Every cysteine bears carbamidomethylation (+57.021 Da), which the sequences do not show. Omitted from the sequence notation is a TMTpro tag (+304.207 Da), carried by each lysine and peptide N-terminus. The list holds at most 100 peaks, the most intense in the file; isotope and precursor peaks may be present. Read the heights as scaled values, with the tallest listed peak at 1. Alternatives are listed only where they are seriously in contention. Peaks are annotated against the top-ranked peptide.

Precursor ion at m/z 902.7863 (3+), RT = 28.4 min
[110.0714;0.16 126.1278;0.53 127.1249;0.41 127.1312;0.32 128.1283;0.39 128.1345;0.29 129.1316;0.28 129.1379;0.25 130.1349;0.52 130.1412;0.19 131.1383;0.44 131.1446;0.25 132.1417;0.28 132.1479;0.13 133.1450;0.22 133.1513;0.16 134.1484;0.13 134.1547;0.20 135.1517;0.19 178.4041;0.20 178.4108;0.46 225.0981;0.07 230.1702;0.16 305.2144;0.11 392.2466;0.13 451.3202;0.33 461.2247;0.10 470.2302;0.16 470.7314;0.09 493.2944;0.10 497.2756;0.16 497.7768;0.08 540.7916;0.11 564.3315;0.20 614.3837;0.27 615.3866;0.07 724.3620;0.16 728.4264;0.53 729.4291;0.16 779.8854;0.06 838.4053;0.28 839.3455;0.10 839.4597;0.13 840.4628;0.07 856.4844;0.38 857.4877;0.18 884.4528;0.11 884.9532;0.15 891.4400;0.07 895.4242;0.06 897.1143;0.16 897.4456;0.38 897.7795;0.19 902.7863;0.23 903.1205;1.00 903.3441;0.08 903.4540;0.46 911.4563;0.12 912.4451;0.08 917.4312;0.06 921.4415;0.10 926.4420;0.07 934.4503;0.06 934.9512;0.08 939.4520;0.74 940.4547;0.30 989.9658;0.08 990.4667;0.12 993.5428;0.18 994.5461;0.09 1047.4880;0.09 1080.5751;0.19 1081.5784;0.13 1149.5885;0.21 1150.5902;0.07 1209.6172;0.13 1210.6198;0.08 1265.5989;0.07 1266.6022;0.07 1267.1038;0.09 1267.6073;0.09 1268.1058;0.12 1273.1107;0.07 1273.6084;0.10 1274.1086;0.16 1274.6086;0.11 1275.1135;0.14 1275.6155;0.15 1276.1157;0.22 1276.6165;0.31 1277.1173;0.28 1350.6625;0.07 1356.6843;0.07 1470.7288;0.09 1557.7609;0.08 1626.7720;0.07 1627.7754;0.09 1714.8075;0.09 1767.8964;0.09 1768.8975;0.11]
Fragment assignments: {"110.0714": "immonium H", "126.1278": "reporter ion", "127.1249": "reporter ion", "127.1312": "reporter ion", "128.1283": "reporter ion", "128.1345": "reporter ion", "129.1316": "reporter ion", "129.1379": "reporter ion", "130.1349": "reporter ion", "130.1412": "reporter ion", "131.1383": "reporter ion", "131.1446": "reporter ion", "132.1417": "reporter ion", "132.1479": "reporter ion", "133.1450": "reporter ion", "133.1513": "reporter ion", "134.1484": "reporter ion", "134.1547": "reporter ion", "135.1517": "reporter ion", "225.0981": "internal SH", "305.2144": "intact tag", "392.2466": "b1", "451.3202": "y1", "493.2944": "b2", "497.2756": "y5++", "497.7768": "y5++ 13C", "540.7916": "y6++", "564.3315": "b3", "614.3837": "y2", "615.3866": "y2 13C", "724.3620": "b4", "728.4264": "y3", "729.4291": "y3 13C", "838.4053": "b5", "839.4597": "y4-NH3", "840.4628": "y4-NH3 13C", "856.4844": "y4", "857.4877": "y4 13C", "884.4528": "y12++", "884.9532": "y12++ 13C", "897.1143": "p-NH3+++", "897.4456": "p-NH3+++ 13C", "897.7795": "p-NH3+++ 13C2", "902.7863": "p+++", "911.4563": "a6", "917.4312": "b14-NH3++", "921.4415": "b6-H2O", "939.4520": "b6", "940.4547": "b6 13C", "989.9658": "b15++", "990.4667": "b15++ 13C", "993.5428": "y5", "994.5461": "y5 13C", "1080.5751": "y6", "1081.5784": "y6 13C", "1149.5885": "b8", "1150.5902": "b8 13C", "1209.6172": "y7", "1210.6198": "y7 13C", "1350.6625": "b10", "1356.6843": "y8", "1470.7288": "y9", "1557.7609": "y10", "1626.7720": "b12", "1627.7754": "b12 13C", "1767.8964": "y12", "1768.8975": "y12 13C"}
Peptide call: STACNTPLSNFESHQNYK (confident)
Elemental formula: C104[13C]14H182N28[15N]4O38S; Monoisotopic mass: 2705.3365 Da; Precursor error: +0.2 ppm; Share of listed intensity explained: 71%; Cleavages seen: 16 of 17; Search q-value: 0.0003; Protein match: Isoleucine--tRNA ligase, cytoplasmic (IARS1, P41252); Residues: 182-199; Organism: Homo sapiens; Order taken from the database: P7-L8

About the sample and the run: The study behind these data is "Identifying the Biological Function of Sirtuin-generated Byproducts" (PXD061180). Organism: Homo sapiens. The sample: strain: HCT116; material: cell lysate; extract: soluble fraction after 48-58 °C heat gradient; multiplexed treatments: water control, O-acetyl-ADP-ribose, ADP-ribose, nicotinamide, NAD, AMP (1 mM each). Peptides were generated by digestion with trypsin. Setup: Orbitrap Fusion Lumos, HCD.